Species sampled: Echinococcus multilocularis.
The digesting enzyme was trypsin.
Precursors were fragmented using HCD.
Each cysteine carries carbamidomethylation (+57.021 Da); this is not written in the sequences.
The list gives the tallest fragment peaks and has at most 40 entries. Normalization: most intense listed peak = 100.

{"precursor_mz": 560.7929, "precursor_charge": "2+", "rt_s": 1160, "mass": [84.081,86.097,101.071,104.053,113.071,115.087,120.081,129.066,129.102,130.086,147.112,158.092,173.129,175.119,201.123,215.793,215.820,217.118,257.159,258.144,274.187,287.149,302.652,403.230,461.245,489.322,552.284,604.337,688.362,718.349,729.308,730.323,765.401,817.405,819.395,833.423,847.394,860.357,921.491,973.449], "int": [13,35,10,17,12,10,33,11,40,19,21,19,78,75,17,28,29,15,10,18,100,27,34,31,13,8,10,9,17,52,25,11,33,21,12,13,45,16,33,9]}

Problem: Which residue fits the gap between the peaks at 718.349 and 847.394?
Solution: Here the gap is 129.045, a match for glutamate (E) with its residue mass of 129.043.

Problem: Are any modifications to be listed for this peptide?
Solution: No modification to report.

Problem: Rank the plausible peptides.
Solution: FREGIDEVR (99%)

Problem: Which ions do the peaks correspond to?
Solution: 274.187 [y_2], 175.119 [y_1], 718.349 [b_6], 847.394 [b_7], 86.097 [imm L/I], 120.081 [imm F], 403.230 [y_3], 287.149 [b_2-NH3], 817.405 [y_7], 158.092 [y_1-NH3], 688.362 [y_6], 819.395 [a_7], 257.159 [y_2-NH3]

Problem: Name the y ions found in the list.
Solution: y1, y2, y3, y6 and y7.

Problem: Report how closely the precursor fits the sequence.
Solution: m/z calculated: 560.7909. Resulting error: +3.5 ppm.

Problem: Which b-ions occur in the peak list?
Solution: b6 and b7.